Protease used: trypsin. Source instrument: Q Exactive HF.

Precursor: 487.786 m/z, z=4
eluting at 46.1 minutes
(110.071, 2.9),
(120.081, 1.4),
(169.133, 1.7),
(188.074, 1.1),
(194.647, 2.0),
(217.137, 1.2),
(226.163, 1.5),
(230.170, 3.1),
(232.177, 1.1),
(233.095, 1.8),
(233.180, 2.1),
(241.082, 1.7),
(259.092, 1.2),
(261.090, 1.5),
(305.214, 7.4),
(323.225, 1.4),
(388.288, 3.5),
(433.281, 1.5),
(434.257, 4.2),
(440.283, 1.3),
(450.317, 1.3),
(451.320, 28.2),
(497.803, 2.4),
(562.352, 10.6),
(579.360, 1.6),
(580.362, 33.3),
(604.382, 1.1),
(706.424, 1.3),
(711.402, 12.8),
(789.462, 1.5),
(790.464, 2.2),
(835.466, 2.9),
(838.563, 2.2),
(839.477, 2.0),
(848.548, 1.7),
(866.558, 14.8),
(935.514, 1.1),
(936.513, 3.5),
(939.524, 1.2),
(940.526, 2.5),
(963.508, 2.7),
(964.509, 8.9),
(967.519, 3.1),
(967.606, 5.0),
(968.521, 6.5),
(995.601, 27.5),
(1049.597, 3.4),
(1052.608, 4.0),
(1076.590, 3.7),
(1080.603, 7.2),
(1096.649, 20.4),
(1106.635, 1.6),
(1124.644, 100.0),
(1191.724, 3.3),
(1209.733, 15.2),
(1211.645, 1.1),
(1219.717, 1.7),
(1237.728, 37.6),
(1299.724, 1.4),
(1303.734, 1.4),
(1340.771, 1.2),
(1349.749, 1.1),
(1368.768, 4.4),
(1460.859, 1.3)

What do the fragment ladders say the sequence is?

For precursor m/z 487.786 and charge 4+: neutral mass 1947.115 Da.

Stepping through the y ions from the C-terminus, beginning from water plus a proton (19.018):
y1 451.320: +432.302 = K(+304.21)
y2 580.362: +129.042 = E
y3 711.402: +131.040 = M
How far from the last y ion to MH+? 1236.72 = an unassigned stretch

With a proton (1.007) as the starting point, the b ladder from the N-terminus reads:
b1 434.257: +433.250 = E with the terminal +304.21
b2 866.558: +432.301 = K(+304.21)
b3 995.601: +129.043 = E
b4 1124.644: +129.043 = E
b5 1237.728: +113.084 = L/I
b6 1368.768: +131.040 = M
Step from the final b ion to the whole peptide (MH+ - H2O): 561.34 = maybe E + K(+304.21); order not shown

Matched to [+304.2071]-EK[+304.2071]EELMEK[+304.2071], 1947.117 Da calc. These steps cannot tell L from I.

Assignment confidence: 0.99
Labelled peaks: b4 at 1124.644, b5 at 1237.728, y2 at 580.362, y1 at 451.320, b3 at 995.601, a4 at 1096.649, a5 at 1209.733, b2 at 866.558, y3 at 711.402, y2-H2O at 562.352, tag ion at 305.214, a3 at 967.606, b6 at 1368.768, b1 at 434.257, a2 at 838.563, internal ME-CO at 233.095, internal EE-H2O at 241.082, b5-H2O at 1219.717, b2-H2O at 848.548, b4-H2O at 1106.635, internal ME at 261.090, y1++ at 226.163, internal EE at 259.092, a6 at 1340.771, y5-H2O at 935.514